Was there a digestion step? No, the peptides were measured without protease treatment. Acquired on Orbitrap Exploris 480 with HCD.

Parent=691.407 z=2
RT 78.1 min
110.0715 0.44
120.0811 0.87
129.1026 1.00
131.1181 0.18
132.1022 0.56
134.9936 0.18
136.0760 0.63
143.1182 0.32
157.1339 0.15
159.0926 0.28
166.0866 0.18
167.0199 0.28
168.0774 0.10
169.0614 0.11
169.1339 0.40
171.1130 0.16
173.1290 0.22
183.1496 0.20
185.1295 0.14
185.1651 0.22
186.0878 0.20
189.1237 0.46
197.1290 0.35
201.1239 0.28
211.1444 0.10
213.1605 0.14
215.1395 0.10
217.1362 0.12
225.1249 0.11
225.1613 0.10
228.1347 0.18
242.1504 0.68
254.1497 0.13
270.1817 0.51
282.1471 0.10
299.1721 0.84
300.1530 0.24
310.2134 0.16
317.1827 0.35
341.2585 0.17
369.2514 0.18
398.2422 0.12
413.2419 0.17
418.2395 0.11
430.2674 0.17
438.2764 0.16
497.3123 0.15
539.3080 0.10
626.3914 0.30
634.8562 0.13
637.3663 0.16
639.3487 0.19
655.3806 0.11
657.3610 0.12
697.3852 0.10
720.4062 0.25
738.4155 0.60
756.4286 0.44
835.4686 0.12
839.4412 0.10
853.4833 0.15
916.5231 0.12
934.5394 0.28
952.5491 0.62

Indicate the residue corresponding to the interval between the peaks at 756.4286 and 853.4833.
Subtraction gives 97.0547, which matches the residue mass of proline (P) (97.0528).

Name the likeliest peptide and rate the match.
VGLVQGTTPVLQGL
ID confidence: 99%

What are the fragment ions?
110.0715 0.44 ?
120.0811 0.87 ?
129.1026 1.00 a2
131.1181 0.18 ?
132.1022 0.56 y1
134.9936 0.18 ?
136.0760 0.63 ?
143.1182 0.32 ?
157.1339 0.15 ?
159.0926 0.28 ?
166.0866 0.18 ?
167.0199 0.28 ?
168.0774 0.10 ?
169.0614 0.11 ?
169.1339 0.40 ?
171.1130 0.16 y2-H2O
173.1290 0.22 ?
183.1496 0.20 ?
185.1295 0.14 ?
185.1651 0.22 ?
186.0878 0.20 ?
189.1237 0.46 y2
197.1290 0.35 ?
201.1239 0.28 ?
211.1444 0.10 ?
213.1605 0.14 ?
215.1395 0.10 ?
217.1362 0.12 ?
225.1249 0.11 ?
225.1613 0.10 ?
228.1347 0.18 ?
242.1504 0.68 ?
254.1497 0.13 ?
270.1817 0.51 b3
282.1471 0.10 ?
299.1721 0.84 y3-H2O
300.1530 0.24 y3-NH3
310.2134 0.16 int PVL
317.1827 0.35 y3
341.2585 0.17 a4
369.2514 0.18 b4
398.2422 0.12 int GLVQ
413.2419 0.17 y4-NH3
418.2395 0.11 ?
430.2674 0.17 y4
438.2764 0.16 int PVLQ
497.3123 0.15 b5
539.3080 0.10 ?
626.3914 0.30 y6
634.8562 0.13 ?
637.3663 0.16 b7-H2O
639.3487 0.19 ?
655.3806 0.11 b7
657.3610 0.12 ?
697.3852 0.10 ?
720.4062 0.25 ?
738.4155 0.60 b8-H2O
756.4286 0.44 b8
835.4686 0.12 b9-H2O
839.4412 0.10 ?
853.4833 0.15 b9
916.5231 0.12 ?
934.5394 0.28 b10-H2O
952.5491 0.62 b10

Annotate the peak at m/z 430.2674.
You are looking at y4 at m/z 430.2674, which corresponds to the last 4 residues (LQGL), charge 1+.

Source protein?
D-3-phosphoglycerate dehydrogenase (PHGDH, O43175, Homo sapiens), residues 435 to 448.

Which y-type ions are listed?
y1, y2, y3, y4 and y6.

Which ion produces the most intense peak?
m/z 129.1026 is labelled a2, which refers to the first 2 residues (VG), charge 1+, minus CO.